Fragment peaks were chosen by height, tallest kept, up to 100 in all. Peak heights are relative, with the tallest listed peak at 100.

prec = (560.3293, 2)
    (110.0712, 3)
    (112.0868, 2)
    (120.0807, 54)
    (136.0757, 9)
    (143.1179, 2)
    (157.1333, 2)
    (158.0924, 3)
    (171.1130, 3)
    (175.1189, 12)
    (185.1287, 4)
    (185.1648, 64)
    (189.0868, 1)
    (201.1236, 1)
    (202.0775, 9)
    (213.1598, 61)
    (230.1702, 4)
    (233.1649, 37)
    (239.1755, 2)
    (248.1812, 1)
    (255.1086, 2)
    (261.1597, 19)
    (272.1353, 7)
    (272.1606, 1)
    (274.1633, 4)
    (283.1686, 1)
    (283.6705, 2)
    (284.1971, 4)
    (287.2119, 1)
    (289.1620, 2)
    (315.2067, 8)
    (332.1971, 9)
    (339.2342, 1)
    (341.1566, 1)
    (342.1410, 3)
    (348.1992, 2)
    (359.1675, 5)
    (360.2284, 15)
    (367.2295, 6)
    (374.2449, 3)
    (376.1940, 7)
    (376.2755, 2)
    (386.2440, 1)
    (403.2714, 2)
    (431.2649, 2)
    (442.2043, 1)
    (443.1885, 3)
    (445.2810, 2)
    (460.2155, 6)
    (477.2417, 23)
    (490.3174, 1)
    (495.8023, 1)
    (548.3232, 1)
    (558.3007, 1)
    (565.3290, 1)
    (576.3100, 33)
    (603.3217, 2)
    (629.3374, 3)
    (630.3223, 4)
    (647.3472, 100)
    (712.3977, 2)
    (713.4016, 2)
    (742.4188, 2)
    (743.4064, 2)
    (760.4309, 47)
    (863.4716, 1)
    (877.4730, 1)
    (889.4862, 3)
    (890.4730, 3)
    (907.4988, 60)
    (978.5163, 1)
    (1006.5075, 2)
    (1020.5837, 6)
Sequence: VLFIAVTSNR
Posterior probability: 99%
Mods: none | Chemical formula: C51H86N14O14 | Calculated monoisotopic mass: 1118.6448 Da | Precursor mass error: -0.7 ppm | Matched intensity: 88% | Backbone bonds with an ion: 9 of 9 | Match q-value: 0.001 | Protein match: ATP synthase gamma chain (atpG, A0A0N1KRZ4) | Precursor neutral mass: 1118.644 Da
Annotation: [(647.3472, "y6"), (185.1648, "a2"), (213.1598, "b2"), (907.4988, "y8"), (120.0807, "imm. F"), (760.4309, "y7"), (233.1649, "internal LF-CO"), (576.3100, "y5"), (477.2417, "y4"), (261.1597, "internal LF"), (360.2284, "b3"), (175.1189, "y1"), (332.1971, "internal FIA"), (376.1940, "y3"), (272.1353, "y2-NH3"), (460.2155, "y4-NH3"), (1020.5837, "y9"), (359.1675, "y3-NH3"), (284.1971, "internal IAV"), (630.3223, "y6-NH3"), (185.1287, "internal IA"), (629.3374, "y6-H2O"), (158.0924, "y1-NH3"), (171.1130, "internal AV"), (374.2449, "internal LFI"), (890.4730, "y8-NH3"), (889.4862, "y8-H2O"), (143.1179, "internal AV-CO"), (431.2649, "internal FIAV"), (289.1620, "y2"), (743.4064, "y7-NH3"), (112.0868, "imm. R-NH3"), (157.1333, "internal IA-CO"), (445.2810, "internal LFIA"), (742.4188, "y7-H2O"), (272.1606, "internal AVT"), (189.0868, "internal TS"), (201.1236, "internal VT"), (558.3007, "y5-H2O")]

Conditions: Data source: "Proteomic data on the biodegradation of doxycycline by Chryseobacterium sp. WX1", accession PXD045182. Organism(s): Chryseobacterium sp. P567. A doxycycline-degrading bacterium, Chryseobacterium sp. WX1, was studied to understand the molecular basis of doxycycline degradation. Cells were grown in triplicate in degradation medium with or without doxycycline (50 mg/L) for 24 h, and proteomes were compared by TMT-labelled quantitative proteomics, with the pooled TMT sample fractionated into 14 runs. Sample conditions: strain: WX1; material: cells; time: 24 h; medium: doxycycline degradation medium. Enzymatic digestion was performed using trypsin. Fragmentation by HCD; spectra measured on Orbitrap Exploris 480.